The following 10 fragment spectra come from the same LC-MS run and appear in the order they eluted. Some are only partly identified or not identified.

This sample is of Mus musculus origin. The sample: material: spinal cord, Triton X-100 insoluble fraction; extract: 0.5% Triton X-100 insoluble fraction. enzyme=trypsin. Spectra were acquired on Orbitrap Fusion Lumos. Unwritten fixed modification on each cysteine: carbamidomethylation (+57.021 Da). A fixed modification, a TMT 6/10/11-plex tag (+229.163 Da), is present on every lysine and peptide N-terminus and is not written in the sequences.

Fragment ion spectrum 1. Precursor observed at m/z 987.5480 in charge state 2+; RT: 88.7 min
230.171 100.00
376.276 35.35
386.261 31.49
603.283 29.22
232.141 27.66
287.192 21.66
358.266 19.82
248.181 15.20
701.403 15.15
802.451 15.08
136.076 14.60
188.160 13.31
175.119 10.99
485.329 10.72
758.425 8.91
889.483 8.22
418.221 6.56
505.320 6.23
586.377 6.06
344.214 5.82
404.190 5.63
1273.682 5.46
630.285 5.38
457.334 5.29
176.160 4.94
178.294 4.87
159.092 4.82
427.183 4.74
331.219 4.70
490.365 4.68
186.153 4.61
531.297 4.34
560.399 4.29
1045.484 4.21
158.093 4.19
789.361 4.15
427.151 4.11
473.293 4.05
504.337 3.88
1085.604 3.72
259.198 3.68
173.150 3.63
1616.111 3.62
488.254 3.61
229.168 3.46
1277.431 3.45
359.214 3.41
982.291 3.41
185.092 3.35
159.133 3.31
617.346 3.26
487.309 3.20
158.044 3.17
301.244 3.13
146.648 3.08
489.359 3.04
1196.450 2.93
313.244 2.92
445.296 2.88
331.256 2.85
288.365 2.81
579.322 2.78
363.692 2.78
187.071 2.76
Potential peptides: {"GVVTN(+0.98)GLDVSPAEEK": "99%"}
Modifications: deamidation on N5 | Mass error: +4.6 ppm | Source protein: Neurofilament medium polypeptide (Nefm, P08553) | Location: 760-774
Ions assigned:
y1	376.276
y2	505.320
y5	802.451
y6	889.483
y10	1273.682
b1	287.192
b2	386.261
b3	485.329
b4	586.377
b5	701.403
b6	758.425
b9	1085.604
y2-H2O	487.309
a1	259.198
a2	358.266
a3	457.334
PAEE internal	427.183
intact tag	230.171

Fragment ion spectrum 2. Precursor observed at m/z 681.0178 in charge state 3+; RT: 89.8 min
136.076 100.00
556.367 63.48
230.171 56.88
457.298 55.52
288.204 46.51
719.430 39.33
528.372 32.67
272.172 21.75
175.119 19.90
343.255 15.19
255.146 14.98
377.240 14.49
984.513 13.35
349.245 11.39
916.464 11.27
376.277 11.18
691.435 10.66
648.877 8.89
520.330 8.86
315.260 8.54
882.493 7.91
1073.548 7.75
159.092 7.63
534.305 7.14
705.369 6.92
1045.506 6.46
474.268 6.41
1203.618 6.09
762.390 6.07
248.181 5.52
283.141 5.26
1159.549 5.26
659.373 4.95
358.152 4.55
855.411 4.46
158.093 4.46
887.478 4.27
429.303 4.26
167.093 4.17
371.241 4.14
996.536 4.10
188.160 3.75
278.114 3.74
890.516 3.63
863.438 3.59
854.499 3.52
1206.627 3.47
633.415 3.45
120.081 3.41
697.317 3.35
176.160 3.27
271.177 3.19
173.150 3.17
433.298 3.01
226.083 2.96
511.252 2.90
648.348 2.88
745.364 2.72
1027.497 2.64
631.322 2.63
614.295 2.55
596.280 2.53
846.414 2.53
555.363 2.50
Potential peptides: {"INVYYNE(-18.01)ATGGNYVPR": "75%"}
Ions assigned:
y1	175.119
y2	272.172
y3	371.241
y4	534.305
y5	648.348
y6	705.369
y7	762.390
y8	863.438
y10	1045.506
y11	1159.549
b1	343.255
b2	457.298
b3	556.367
b4	719.430
b5	882.493
b6	996.536
y1-NH3	158.093
y2-NH3	255.146
y5-NH3	631.322
y7-NH3	745.364
y8-NH3	846.414
y9-H2O	916.464
y10-H2O	1027.497
a1	315.260
a2	429.303
a3	528.372
a4	691.435
a5	854.499
NE(-18.01) internal	226.083
YN internal	278.114
imm(Y)	136.076
intact tag	230.171

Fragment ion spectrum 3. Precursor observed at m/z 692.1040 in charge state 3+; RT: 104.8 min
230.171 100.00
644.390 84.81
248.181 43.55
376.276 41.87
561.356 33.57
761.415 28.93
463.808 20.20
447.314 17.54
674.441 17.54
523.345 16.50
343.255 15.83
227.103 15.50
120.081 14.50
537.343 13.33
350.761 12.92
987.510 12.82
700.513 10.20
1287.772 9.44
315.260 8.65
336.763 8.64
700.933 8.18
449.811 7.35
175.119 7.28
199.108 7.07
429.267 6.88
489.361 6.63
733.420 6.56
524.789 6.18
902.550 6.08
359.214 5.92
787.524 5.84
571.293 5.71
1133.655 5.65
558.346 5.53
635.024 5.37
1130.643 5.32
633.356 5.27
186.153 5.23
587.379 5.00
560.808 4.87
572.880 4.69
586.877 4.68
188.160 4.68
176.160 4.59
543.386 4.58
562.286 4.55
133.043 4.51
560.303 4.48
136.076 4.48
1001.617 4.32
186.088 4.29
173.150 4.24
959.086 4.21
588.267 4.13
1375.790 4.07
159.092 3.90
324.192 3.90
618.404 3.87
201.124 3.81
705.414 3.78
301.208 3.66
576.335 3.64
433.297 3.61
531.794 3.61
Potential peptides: {"LKPEFVDIINAK": "99%"}
Modifications: only the fixed ones | Mass error: +4.6 ppm | Source protein: Triosephosphate isomerase (Tpi1, P17751) | Location: 237-248
Ions assigned:
y1	376.276
y2	447.314
y3	561.356
y4	674.441
y5	787.524
y6	902.550
y7	1001.617
b1	343.255
b2	700.513
b2^2	350.761
b4^2	463.808
b5^2	537.343
b6^2	586.877
b7	1287.772
b7^2	644.390
b8^2	700.933
a1	315.260
NA internal	186.088
PE-CO internal	199.108
PE internal	227.103
PEFVD internal	588.267
imm(F)	120.081
intact tag	230.171
b6^2+i	587.379

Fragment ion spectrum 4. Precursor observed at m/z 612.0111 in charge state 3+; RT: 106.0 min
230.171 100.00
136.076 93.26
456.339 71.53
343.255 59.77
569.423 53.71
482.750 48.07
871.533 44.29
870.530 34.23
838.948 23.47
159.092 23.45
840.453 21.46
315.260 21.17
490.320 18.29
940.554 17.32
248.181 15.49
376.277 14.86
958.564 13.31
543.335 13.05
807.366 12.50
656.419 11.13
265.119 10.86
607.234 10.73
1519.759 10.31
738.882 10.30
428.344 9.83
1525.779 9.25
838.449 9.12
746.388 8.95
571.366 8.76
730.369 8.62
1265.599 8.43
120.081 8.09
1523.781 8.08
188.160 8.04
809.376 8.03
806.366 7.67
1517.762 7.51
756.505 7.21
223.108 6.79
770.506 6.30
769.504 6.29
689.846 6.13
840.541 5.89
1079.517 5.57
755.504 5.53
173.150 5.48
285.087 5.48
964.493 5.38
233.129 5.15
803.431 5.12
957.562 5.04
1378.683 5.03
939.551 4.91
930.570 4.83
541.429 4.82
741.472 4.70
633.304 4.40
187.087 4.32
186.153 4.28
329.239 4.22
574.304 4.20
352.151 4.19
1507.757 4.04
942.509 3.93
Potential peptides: unidentified

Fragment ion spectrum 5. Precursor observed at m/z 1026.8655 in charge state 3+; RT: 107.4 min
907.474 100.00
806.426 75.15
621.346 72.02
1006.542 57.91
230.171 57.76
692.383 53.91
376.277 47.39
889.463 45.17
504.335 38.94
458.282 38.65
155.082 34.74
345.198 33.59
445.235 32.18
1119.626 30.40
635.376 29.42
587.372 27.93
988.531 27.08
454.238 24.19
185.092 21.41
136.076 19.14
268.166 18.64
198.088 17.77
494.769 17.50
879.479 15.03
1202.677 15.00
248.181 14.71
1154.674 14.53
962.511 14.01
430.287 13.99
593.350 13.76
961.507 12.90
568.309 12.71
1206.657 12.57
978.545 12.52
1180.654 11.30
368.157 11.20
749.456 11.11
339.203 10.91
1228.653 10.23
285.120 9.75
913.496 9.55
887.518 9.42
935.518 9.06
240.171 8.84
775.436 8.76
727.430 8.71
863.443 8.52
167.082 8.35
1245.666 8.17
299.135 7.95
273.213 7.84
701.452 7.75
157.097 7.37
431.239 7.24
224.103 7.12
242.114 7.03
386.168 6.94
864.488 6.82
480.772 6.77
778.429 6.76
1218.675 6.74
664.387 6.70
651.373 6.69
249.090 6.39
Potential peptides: {"DLYANTVLSGGTTMYP(+15.99)GIADRMQK via the M+2 peak": "50%", "DLYANTVLSGGTTM(+15.99)YPGIADRMQK via the M+2 peak": "15%", "DLYANTVLSGGTTM(+15.99)YPGLADRMQK via the M+2 peak": "15%", "DLYANTVLSGGTTMYPGIADRM(+15.99)QK via the M+2 peak": "5%"}
Ions assigned (best match):
y1	376.277
y2	504.335
y3	635.376
b1	345.198
b2	458.282
b3	621.346
b4	692.383
b5	806.426
b6	907.474
b7	1006.542
b8	1119.626
b9	1206.657
b6-H2O	889.463
b7-H2O	988.531
b10-H2O	1245.666
a2	430.287
a3	593.350
a4	664.387
a5	778.429
a6	879.479
a7	978.545
imm(Y)	136.076
intact tag	230.171

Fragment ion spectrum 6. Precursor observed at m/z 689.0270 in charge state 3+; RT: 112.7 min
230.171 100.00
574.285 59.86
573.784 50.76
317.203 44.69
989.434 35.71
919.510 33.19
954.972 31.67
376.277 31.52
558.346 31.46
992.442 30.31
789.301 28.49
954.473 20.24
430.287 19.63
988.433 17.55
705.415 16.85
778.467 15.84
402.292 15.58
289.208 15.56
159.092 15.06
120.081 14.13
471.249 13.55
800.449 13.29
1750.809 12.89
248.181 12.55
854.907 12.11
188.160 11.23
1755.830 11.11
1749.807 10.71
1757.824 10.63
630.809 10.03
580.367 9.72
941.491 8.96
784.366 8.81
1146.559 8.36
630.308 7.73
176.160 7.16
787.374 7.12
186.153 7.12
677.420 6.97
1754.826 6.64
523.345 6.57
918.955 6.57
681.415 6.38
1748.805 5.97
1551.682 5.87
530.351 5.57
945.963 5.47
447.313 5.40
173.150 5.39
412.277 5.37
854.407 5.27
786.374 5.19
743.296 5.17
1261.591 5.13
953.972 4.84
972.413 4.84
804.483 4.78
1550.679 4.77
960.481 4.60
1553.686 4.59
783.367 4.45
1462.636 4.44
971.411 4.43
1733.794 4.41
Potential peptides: no confident match

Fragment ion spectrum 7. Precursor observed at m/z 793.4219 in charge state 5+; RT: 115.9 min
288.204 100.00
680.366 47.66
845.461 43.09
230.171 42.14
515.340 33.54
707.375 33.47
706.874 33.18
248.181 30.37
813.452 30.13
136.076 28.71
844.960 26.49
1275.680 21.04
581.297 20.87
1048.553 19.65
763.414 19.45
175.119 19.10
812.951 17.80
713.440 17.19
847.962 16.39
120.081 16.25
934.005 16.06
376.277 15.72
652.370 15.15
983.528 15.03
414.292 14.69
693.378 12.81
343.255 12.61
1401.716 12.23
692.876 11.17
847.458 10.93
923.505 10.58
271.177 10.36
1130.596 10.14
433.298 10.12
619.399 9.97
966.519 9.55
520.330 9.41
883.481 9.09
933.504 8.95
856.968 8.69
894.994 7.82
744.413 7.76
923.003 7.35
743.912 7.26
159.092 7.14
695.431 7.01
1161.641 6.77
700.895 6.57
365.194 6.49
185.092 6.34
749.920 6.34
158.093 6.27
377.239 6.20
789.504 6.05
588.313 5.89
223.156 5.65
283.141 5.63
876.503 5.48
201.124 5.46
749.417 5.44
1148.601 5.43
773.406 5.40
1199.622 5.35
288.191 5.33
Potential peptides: {"LATPTYGDLNHLVSATM(+15.99)SGVTTSLRFPGQLNADLR via the M+1 peak": "99%"}
Modifications: oxidation on M17 | Source protein: Tubulin beta-3 chain (Tubb3, Q9ERD7) | Location: 217-251
Ions assigned:
y1	175.119
y2	288.204
y5	588.313
y9	983.528
y10	1130.596
y13^2	743.912
y15^2	844.960
y17^2	923.003
y18^2	966.519
b1	343.255
b2	414.292
b3	515.340
b5	713.440
b6	876.503
b8	1048.553
b9	1161.641
b10	1275.680
b11^2	706.874
b12^2	763.414
b13^2	812.951
y1-NH3	158.093
y2-NH3	271.177
b5-H2O	695.431
b14-H2O^2	847.458
b16-H2O^2	933.504
VT internal	201.124
PGQ internal	283.141
LNH internal	365.194
imm(F)	120.081
imm(Y)	136.076
intact tag	230.171
b11^2+i	707.375
y13^2+i	744.413
b13^2+i	813.452
y15^2+i	845.461
b14-H2O^2+i	847.962
y17^2+i	923.505
b16-H2O^2+i	934.005

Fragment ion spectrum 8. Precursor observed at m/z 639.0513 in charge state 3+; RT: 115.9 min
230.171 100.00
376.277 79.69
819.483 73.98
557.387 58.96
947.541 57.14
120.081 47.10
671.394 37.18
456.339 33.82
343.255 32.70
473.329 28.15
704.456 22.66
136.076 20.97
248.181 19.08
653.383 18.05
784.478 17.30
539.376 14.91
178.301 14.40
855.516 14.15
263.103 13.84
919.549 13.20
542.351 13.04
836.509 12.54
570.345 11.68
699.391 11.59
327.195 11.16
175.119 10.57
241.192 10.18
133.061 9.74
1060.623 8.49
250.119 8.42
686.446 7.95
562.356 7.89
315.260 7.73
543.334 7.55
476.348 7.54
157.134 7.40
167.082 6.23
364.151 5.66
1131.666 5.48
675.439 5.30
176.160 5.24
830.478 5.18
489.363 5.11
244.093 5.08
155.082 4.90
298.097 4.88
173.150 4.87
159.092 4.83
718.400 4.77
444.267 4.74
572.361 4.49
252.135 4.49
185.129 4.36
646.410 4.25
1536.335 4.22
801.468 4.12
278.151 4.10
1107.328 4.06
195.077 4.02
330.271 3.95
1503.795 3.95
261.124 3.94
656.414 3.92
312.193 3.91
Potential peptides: {"ILTFDQLALES(-18.01)PK": "80%", "ILTFDQLALE(-18.01)SPK": "10%"}
Same sequence; the site is what is uncertain.
Source protein: Large ribosomal subunit protein eL18 (Rpl18, P35980) | Location: 120-132
Ions assigned (best match):
y1	376.277
y2	473.329
y3	542.351
y4	671.394
y5	784.478
y6	855.516
b1	343.255
b2	456.339
b3	557.387
b4	704.456
b5	819.483
b6	947.541
b7	1060.623
b8	1131.666
y4-H2O	653.383
y4-H2O^2	327.195
b3-H2O	539.376
b4-H2O	686.446
b5-H2O	801.468
a1	315.260
a6	919.549
LA-CO internal	157.134
S(-18.01)P internal	167.082
LA internal	185.129
DQ internal	244.093
FD internal	263.103
TFD internal	364.151
imm(F)	120.081
intact tag	230.171

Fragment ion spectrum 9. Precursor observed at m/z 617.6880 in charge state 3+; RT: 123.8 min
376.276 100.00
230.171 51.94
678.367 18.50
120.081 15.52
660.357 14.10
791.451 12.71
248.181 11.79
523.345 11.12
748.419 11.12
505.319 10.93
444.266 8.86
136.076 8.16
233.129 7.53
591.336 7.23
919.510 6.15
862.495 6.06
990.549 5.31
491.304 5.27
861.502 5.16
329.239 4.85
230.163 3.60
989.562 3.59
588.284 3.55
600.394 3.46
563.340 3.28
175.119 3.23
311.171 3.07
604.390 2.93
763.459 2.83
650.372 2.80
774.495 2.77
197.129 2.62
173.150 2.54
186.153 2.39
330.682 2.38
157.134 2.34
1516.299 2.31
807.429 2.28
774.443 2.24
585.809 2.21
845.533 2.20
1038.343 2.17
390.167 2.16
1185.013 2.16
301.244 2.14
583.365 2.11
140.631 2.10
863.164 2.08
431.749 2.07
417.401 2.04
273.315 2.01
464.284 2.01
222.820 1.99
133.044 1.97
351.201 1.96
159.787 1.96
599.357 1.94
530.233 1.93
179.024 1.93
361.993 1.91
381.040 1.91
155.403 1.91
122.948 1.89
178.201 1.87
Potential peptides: {"VDFSLAGALN(-17.03)AGFK": "65%"}
Ions assigned:
y1	376.276
y2	523.345
y5	748.419
y6	861.502
y8	989.562
b1	329.239
b2	444.266
b3	591.336
b4	678.367
b5	791.451
b6	862.495
b7	919.510
b8	990.549
b4-H2O	660.357
a1	301.244
a3	563.340
a4	650.372
a5	763.459
imm(F)	120.081
intact tag	230.171

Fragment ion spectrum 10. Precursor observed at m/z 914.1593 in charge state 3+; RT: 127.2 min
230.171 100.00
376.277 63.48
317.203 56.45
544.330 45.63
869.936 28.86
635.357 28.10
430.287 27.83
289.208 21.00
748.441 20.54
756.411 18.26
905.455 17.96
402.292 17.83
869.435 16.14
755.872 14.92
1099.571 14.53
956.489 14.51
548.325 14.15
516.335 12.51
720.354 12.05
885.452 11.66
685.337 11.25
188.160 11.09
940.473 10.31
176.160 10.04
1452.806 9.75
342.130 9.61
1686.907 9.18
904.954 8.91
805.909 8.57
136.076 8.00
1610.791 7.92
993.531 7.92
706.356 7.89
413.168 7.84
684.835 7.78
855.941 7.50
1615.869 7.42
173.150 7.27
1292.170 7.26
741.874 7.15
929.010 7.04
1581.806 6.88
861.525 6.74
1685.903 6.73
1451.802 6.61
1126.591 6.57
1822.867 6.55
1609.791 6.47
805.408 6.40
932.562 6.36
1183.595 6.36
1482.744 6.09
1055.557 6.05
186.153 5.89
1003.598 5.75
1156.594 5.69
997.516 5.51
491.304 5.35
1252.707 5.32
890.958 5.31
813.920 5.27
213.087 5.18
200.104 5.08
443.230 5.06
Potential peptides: no peptide assigned